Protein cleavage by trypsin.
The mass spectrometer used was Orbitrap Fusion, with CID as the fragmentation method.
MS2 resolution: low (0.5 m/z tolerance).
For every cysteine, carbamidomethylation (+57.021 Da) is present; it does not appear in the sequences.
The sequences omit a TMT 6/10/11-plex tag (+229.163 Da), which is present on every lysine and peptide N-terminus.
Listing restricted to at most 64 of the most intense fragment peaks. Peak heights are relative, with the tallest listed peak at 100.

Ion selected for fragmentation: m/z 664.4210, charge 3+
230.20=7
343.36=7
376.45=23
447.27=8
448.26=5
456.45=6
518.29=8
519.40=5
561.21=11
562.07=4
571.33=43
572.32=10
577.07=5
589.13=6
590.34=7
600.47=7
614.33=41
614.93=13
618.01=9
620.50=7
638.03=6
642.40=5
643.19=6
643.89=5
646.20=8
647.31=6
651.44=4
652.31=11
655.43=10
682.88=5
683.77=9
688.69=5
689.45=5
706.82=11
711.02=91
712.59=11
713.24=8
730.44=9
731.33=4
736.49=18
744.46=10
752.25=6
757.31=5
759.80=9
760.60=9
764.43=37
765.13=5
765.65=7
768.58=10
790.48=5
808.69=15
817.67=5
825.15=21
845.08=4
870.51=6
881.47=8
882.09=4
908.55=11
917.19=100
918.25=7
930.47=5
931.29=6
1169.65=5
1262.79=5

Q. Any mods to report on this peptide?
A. Nope.

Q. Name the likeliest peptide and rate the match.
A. ILDWIKPYQK (confidence 0.99)

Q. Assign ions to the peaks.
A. 376.45 y1 +K; 764.43 y4 +PYQ; 561.21 y5 2+ +K; 618.01 y6 2+ +I; 711.02 y7 2+ +W; 768.58 y8 2+ +D; 825.15 y9 2+ +L; 343.36 b1 +I; 456.45 b2 +L; 571.33 b3 +D; 757.31 b4 +W; 870.51 b5 +I; 614.33 b6 2+ +K; 744.46 b8 2+ +PY; 808.69 b9 2+ +Q; 572.32 b3 13C

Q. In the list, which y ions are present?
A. y1, y4, y5, y6, y7, y8 and y9.

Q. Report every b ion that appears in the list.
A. b1, b2, b3, b4, b5, b6, b8 and b9.

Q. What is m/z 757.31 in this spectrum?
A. m/z 757.31: b4, the first 4 residues (ILDW), charge 1+.

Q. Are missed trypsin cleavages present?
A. No missed sites.